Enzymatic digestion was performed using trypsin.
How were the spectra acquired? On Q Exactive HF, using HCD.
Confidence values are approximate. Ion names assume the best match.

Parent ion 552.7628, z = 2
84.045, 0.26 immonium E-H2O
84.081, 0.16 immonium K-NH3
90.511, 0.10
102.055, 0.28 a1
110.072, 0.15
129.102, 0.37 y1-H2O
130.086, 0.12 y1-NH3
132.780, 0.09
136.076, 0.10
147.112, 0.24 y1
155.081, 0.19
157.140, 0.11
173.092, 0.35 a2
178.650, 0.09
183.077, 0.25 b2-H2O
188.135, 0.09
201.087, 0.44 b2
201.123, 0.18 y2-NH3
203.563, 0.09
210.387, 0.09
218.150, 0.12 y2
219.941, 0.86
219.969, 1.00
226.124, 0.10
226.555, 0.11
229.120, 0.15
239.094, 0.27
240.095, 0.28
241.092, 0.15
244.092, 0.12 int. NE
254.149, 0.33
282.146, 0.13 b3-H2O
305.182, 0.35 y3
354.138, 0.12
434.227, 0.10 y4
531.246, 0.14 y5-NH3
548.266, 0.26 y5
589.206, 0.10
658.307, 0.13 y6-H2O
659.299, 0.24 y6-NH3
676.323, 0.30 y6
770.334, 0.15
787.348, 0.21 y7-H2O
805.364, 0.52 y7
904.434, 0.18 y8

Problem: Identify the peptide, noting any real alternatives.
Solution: EAVEQNESAK (99%)

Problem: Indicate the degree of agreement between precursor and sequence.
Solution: With a calculated m/z of 552.7620, the error comes to +1.4 ppm.

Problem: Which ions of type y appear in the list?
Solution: y1, y2, y3, y4, y5, y6, y7 and y8.

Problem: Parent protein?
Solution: Hexose transporter 1 (HT1, Q7KWJ5), residues 267 to 276.

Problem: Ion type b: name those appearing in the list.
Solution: b2.